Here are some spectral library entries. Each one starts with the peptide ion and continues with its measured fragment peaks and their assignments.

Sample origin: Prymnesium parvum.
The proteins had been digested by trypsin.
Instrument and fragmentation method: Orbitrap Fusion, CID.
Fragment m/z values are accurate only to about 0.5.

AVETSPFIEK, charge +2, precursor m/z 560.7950
(171.22, 152) = b(2)+
(213.22, 14)
(231.16, 14)
(258.26, 25) = y(2)-H2O+
(276.30, 96) = y(2)+
(282.21, 11)
(300.27, 138) = b(3)+
(317.27, 14)
(356.24, 16)
(360.83, 13)
(383.34, 17)
(389.35, 31) = y(3)+
(401.29, 140) = b(4)+
(448.80, 15)
(452.33, 22)
(457.82, 60)
(460.37, 11)
(466.83, 236) = y(8)-H2O++
(468.81, 12)
(470.32, 166) = b(5)-H2O+
(475.79, 333) = y(8)++
(476.30, 16)
(488.31, 147) = b(5)+
(516.35, 17)
(525.39, 34) = y(9)++
(529.83, 12)
(536.40, 17) = y(4)+
(542.91, 148)
(544.30, 16)
(551.18, 16)
(551.81, 909) = precursor-H2O++
(552.55, 31)
(633.43, 460) = y(5)+
(657.37, 46)
(720.46, 336) = y(6)+
(732.42, 14) = b(7)+
(786.39, 13)
(821.48, 552) = y(7)+
(827.48, 19)
(845.54, 56) = b(8)+
(932.55, 80) = y(8)-H2O+
(949.98, 29)
(950.53, 999) = y(8)+
(956.55, 11)
(974.54, 45) = b(9)+
Estimated confidence: 99%

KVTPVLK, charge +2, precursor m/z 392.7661
(129.16, 155) = y(1)-H2O+
(130.10, 52)
(133.05, 15)
(147.12, 99) = y(1)+
(149.02, 20)
(183.13, 38)
(205.19, 17)
(211.19, 29) = b(2)-NH3+
(228.17, 23) = b(2)+
(233.11, 35)
(242.25, 10)
(246.20, 53)
(260.17, 15)
(269.75, 10)
(279.09, 65)
(285.15, 20)
(296.15, 219)
(307.03, 12)
(312.23, 17)
(324.09, 102)
(328.73, 10)
(329.23, 19)
(335.68, 10)
(336.15, 11)
(360.26, 60)
(366.78, 13)
(370.27, 14)
(374.54, 24)
(375.35, 134)
(383.22, 17)
(383.75, 647) = precursor-H2O++
(384.26, 999)
(384.71, 41)
(386.20, 38)
(386.62, 62)
(408.10, 13)
(425.11, 18)
(443.98, 13)
(456.39, 40) = y(4)+
(460.91, 14)
(461.30, 420)
(462.14, 10)
(525.29, 15)
(539.19, 23)
(557.36, 211) = y(5)+
(569.42, 10)
(574.32, 19)
(610.31, 16)
(620.38, 16)
(621.29, 36)
(624.35, 50)
(638.40, 108) = b(6)+
(655.49, 13)
(656.45, 250) = y(6)+
(767.40, 11)
Estimated confidence: 99%

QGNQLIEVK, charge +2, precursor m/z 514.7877
(175.09, 11)
(185.19, 24)
(213.21, 20)
(228.24, 20)
(246.25, 98) = y(2)+
(270.17, 11)
(283.19, 14)
(300.24, 22) = b(3)+
(346.21, 25)
(357.22, 49) = y(3)-H2O+
(375.28, 175) = y(3)+
(394.07, 13)
(395.40, 15)
(401.15, 11)
(405.80, 34)
(408.66, 13)
(411.14, 109) = b(4)-NH3+
(414.71, 26)
(417.17, 17)
(422.00, 30)
(456.54, 24)
(470.29, 12)
(479.37, 14)
(488.26, 154) = y(4)+
(489.20, 12) = y(4)+ M+1
(492.37, 13)
(493.05, 15)
(496.14, 32)
(496.58, 45)
(497.27, 35)
(497.75, 41)
(498.32, 15)
(502.16, 14)
(502.79, 32)
(505.24, 49)
(505.85, 999) = precursor-H2O++
(506.78, 12)
(507.24, 11)
(508.20, 23)
(508.51, 33)
(524.27, 91) = b(5)-NH3+
(541.23, 24) = b(5)+
(559.17, 17)
(601.39, 61) = y(5)+
(612.44, 16)
(616.33, 35)
(620.40, 17)
(629.38, 21)
(637.27, 128) = b(6)-NH3+
(729.35, 18)
(741.60, 12)
(765.40, 22) = b(7)-H2O+
(766.39, 34) = b(7)-NH3+
(783.47, 23) = b(7)+
(801.41, 16)
(815.45, 12)
(816.42, 74)
(865.46, 44) = b(8)-NH3+
(882.51, 16)
(900.36, 13)
Estimated confidence: 99%

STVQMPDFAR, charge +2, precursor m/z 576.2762
(189.17, 19) = b(2)+
(225.25, 13)
(228.29, 75) = y(2)-H2O+
(246.27, 21) = y(2)+
(270.27, 176) = b(3)-H2O+
(288.27, 36) = b(3)+
(303.27, 17)
(305.31, 13)
(359.30, 29)
(393.35, 31) = y(3)+
(398.27, 40) = b(4)-H2O+
(399.30, 13)
(416.33, 136) = b(4)+
(423.87, 55) = y(7)-H2O++
(432.85, 79) = y(7)++
(454.29, 11)
(471.39, 47)
(473.84, 22)
(481.85, 11)
(482.30, 332) = y(8)++
(482.88, 16)
(494.23, 13)
(508.37, 19) = y(4)+
(511.34, 45)
(512.30, 41)
(519.36, 16)
(529.34, 127) = b(5)-H2O+
(530.31, 52)
(532.87, 12)
(547.35, 390) = b(5)+
(558.26, 41)
(558.88, 17)
(566.93, 21)
(567.41, 203) = precursor-H2O++
(605.36, 999) = y(5)+
(736.39, 523) = y(6)+
(745.45, 10)
(847.42, 23) = y(7)-NH3+
(864.00, 15)
(864.47, 382) = y(7)+
(906.43, 19) = b(8)+
(963.51, 62) = y(8)+
(977.43, 21) = b(9)+
Estimated confidence: 99%